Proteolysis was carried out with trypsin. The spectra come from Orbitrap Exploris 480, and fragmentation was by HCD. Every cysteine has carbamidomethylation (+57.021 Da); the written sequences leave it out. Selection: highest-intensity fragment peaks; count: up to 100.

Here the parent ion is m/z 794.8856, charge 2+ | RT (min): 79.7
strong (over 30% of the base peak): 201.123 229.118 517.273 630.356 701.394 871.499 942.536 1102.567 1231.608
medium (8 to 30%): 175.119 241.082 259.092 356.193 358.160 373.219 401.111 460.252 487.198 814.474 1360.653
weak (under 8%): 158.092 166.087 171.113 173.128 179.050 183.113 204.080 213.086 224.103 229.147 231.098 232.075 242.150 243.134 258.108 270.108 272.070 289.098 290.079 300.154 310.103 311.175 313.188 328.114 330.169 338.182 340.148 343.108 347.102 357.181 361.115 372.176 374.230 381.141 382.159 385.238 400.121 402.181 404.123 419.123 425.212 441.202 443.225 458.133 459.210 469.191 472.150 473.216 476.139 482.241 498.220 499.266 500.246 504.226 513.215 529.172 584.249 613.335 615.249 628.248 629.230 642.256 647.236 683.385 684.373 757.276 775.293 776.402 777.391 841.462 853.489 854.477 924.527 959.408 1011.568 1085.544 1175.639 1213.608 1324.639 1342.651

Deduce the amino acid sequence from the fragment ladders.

With m/z 794.8856 and charge 2+, the precursor has a neutral mass of 1587.757 Da.

Take water plus a proton (19.018) as the start and read the y series from the C-terminus:
y1 175.119: +156.101 = R
y3 373.219: +198.100 = a gap that may be P + T (this step gives no order)
y4 460.252: +87.033 = S
y5 517.273: +57.021 = G
y6 630.356: +113.083 = L/I
y7 701.394: +71.038 = A
y8 814.474: +113.080 = L/I
y9 871.499: +57.025 = G
y10 942.536: +71.037 = A
y11 1102.567: +160.031 = C(+57.02)
y12 1231.608: +129.041 = E
y13 1360.653: +129.045 = E
Remainder from the last y ion to MH+: 228.11 = a gap that may be D + L/I, or E + V, or M + P (this step gives no order)

Here is the b series, read from the N-terminus and starting from a proton (1.007):
b2 229.118: +228.111 = a gap that may be D + L/I, or E + V, or M + P (this step gives no order)
b3 358.160: +129.042 = E
b4 487.198: +129.038 = E
b5 647.236: +160.038 = C(+57.02)
b ion 775.293: +128.057 = a gap that may be Q, or A + G (this step gives no order)
b ion 959.408: +184.115 = a gap that may be A + L/I (this step gives no order)

Result: <228.111>EECAGLALGS<198.100>R, incomplete where a mass is shown. I and L are not distinguished.

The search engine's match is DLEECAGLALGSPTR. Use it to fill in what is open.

228.111: DL, 228.111 by calculation
198.100: PT, 198.100 by calculation
Total: 1587.756 Da calculated, 1587.757 Da from the precursor.

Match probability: 99%
What each peak is: 201.123 a2; 871.499 y9; 701.394 y7; 1102.567 y11; 942.536 y10; 517.273 y5; 229.118 b2; 630.356 y6; 1231.608 y12; 373.219 y3; 358.160 b3; 814.474 y8; 259.092 int. EE; 356.193 y3-NH3; 460.252 y4; 1360.653 y13; 175.119 y1; 487.198 b4; 401.111 int. EEC-H2O; 241.082 int. EE-H2O; 289.098 int. CAG; 243.134 int. LE; 419.123 int. EEC; 1213.608 y12-H2O; 290.079 int. EC; 343.108 int. ECA-H2O; 775.293 b7; 232.075 int. CA; 272.070 int. EC-H2O; 443.225 y4-NH3; 402.181 int. CAGL; 1342.651 y13-H2O; 613.335 y6-NH3; 684.373 y7-NH3; 242.150 int. AGL; 231.098 int. EE-CO; 500.246 y5-NH3; 499.266 y5-H2O; 340.148 b3-H2O; 372.176 int. LEE; 313.188 int. AGLA; 204.080 int. CA-CO; 361.115 int. ECA; 647.236 b5; 924.527 y10-H2O; 959.408 b9; 1085.544 y11-NH3; 171.113 int. GL; 459.210 a4; 330.169 a3; 853.489 y9-H2O; 757.276 b7-H2O; 854.477 y9-NH3; 683.385 y7-H2O; 469.191 b4-H2O; 158.092 y1-NH3